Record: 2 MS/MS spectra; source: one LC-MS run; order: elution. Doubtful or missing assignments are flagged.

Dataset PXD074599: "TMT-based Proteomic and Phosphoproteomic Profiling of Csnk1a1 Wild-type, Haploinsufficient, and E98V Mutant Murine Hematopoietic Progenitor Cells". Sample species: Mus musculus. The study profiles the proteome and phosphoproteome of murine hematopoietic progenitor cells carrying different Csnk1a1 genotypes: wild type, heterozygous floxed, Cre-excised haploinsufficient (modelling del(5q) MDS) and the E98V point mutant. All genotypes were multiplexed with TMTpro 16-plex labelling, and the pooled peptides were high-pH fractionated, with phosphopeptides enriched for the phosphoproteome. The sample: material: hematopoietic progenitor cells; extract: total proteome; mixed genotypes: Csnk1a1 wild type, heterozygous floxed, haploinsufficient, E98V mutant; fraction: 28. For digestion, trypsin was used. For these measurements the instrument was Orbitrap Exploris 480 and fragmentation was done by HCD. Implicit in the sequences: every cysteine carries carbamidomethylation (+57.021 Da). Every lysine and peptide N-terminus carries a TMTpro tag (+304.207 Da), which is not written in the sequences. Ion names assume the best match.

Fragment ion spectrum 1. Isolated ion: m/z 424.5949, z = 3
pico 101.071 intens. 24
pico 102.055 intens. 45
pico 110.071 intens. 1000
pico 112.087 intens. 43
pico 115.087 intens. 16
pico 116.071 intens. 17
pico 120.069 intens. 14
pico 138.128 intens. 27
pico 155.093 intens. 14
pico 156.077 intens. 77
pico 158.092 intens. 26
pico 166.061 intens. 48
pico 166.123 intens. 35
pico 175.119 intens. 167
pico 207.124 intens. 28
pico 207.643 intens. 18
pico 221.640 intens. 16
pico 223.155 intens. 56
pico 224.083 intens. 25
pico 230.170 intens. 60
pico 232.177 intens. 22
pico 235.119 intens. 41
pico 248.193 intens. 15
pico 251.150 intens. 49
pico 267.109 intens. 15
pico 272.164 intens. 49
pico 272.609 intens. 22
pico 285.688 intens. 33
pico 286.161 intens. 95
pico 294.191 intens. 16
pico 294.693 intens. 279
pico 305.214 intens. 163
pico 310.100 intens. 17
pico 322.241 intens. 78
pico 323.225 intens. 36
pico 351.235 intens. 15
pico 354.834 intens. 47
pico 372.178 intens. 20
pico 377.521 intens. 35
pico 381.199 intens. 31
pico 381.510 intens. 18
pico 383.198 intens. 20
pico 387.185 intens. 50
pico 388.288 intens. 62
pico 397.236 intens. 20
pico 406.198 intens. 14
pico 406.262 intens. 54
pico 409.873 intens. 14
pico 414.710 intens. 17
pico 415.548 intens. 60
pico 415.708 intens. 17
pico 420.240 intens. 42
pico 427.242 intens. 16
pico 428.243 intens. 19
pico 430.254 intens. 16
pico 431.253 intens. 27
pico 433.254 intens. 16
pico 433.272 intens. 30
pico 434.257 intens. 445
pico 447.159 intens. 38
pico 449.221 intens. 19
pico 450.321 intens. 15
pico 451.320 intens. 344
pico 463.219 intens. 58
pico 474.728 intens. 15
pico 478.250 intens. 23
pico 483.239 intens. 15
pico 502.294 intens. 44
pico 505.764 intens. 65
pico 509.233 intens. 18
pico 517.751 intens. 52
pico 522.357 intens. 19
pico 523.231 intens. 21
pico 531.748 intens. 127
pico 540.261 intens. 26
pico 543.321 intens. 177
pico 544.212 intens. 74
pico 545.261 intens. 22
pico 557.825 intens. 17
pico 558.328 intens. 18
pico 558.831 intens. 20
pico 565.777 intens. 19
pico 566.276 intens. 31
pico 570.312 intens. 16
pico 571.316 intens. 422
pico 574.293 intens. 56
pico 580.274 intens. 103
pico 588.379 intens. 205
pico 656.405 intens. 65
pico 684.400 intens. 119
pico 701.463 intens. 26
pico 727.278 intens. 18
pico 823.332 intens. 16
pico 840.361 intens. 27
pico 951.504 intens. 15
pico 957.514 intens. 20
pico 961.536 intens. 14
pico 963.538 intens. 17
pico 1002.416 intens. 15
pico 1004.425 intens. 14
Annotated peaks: -
Suggested sequence: unassigned

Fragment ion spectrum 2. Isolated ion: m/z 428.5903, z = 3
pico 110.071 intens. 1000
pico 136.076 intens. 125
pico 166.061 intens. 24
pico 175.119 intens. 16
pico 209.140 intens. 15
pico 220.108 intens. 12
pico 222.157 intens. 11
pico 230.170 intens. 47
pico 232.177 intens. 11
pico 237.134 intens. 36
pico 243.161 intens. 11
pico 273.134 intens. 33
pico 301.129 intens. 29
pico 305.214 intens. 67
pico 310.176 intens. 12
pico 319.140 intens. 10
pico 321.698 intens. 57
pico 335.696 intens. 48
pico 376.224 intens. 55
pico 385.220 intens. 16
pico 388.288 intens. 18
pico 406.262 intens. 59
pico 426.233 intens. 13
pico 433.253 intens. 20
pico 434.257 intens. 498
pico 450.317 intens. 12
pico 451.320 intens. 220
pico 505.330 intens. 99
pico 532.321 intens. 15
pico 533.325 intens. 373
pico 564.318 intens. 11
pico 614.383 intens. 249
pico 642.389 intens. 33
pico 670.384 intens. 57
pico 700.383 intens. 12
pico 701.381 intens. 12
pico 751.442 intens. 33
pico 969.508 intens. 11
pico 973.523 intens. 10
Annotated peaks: -
Suggested sequence: unassigned